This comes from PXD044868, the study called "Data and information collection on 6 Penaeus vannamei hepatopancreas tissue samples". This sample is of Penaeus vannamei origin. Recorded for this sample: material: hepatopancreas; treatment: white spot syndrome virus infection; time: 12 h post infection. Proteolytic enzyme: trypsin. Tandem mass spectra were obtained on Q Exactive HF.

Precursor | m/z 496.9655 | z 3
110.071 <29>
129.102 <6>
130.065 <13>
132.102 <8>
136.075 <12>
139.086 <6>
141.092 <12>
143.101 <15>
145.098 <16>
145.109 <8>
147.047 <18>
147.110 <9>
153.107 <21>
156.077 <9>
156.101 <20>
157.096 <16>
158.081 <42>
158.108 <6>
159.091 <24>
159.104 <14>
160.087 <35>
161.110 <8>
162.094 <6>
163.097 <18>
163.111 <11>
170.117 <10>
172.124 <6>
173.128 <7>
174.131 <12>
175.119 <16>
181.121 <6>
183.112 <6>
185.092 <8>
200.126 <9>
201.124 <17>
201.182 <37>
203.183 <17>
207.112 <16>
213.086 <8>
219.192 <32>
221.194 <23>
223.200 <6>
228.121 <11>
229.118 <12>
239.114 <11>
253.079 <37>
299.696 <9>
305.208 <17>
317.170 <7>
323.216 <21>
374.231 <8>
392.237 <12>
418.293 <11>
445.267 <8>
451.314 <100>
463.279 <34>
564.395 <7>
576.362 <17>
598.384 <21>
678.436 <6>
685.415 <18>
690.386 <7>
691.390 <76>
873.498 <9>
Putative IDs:
1. (+304.21)-SALDLSFK(+304.21) (0.99)
Chemical formula: C54[13C]14H113N15[15N]2O19 | Calculated monoisotopic mass: 1487.8809 Da | Precursor mass error: -4.2 ppm | Bond coverage: 6 of 7 | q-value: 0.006 | Precursor neutral mass: 1487.875 Da | Stretches of unproven order: S1-A2
Peaks accounted for: {"y1": 451.31, "b4": 691.39, "b2": 463.28, "y2": 598.38, "y3": 685.42, "b3": 576.36, "b6-H2O": 873.50, "y2(2+)": 299.70, "b2-H2O": 445.27}